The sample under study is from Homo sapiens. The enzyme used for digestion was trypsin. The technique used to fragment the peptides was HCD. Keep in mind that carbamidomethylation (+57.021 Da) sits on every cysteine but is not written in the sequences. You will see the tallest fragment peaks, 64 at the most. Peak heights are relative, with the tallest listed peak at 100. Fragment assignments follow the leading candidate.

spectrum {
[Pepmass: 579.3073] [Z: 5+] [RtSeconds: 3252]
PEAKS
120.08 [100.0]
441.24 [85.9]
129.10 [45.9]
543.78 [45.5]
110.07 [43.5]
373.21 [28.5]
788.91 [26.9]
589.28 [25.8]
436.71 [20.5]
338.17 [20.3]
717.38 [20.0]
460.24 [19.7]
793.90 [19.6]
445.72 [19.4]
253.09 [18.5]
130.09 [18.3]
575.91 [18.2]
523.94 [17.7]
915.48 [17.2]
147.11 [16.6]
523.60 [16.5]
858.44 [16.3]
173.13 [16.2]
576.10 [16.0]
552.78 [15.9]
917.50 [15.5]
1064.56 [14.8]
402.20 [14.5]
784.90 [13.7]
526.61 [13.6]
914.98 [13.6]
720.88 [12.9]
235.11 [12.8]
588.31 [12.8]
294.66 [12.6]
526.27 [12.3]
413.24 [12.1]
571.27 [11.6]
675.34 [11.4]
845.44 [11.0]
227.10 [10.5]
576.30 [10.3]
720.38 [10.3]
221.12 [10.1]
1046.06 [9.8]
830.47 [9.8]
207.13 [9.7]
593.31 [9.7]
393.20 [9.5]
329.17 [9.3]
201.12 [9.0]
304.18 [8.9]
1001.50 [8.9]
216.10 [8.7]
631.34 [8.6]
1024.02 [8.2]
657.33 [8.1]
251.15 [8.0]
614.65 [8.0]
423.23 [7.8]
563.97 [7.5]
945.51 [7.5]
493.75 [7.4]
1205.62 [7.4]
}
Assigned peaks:
y1 +K 147.11
y3 +PE 373.21
y4 +S 460.24
y5 +E 589.28
y6 +K 717.38
y7 +L 830.47
y8 +S 917.50
y9 +F 1064.56
y12++ +DFL 720.38
y13++ +H 788.91
y13+++ 526.27
y14++ +I 845.44
y14+++ 563.97
y16++ +TV 945.51
b2 +RF 304.18
b3 +H 441.24
b3++ 221.12
b4 +F 588.31
b4++ 294.66
b5 +S 675.34
b5++ 338.17
b6++ +Q 402.20
b7++ +S 445.72
b9++ +LT 552.78
b13++ 784.90
b13+++ 523.60
b14++ +F 858.44
b15++ +L 914.98
y1-H2O 129.10
y1-NH3 130.09
b3-H2O 423.23
b4-NH3 571.27
b5-H2O 657.33
b5-H2O++ 329.17
b6-H2O++ 393.20
b7-H2O++ 436.71
b9-H2O++ 543.78
b10-H2O++ 593.31
a3 413.24
precursor-NH3^5 575.91
internal SL-CO 173.13
internal SL 201.12
internal SQ 216.10
internal PE 227.10
internal FS 235.11
internal IH 251.15
internal HD 253.09
Imm-H 110.07
Imm-F 120.08
b13+++ iso1 523.94
y13+++ iso1 526.61
precursor-NH3^5 iso1 576.10
precursor-NH3^5 iso2 576.30
y12++ iso1 720.88
b15++ iso1 915.48
Assignment: RFHFSQSLTVIHDFLFSLKESPEK - very high
PTMs: none
Formula: C135H202N34O37
Mass error: +1.1 ppm
Explained intensity: 92%
From protein: FAS-associated factor 2 (FAF2, Q96CS3)
Position in protein: 377-400
Protein's organism: Homo sapiens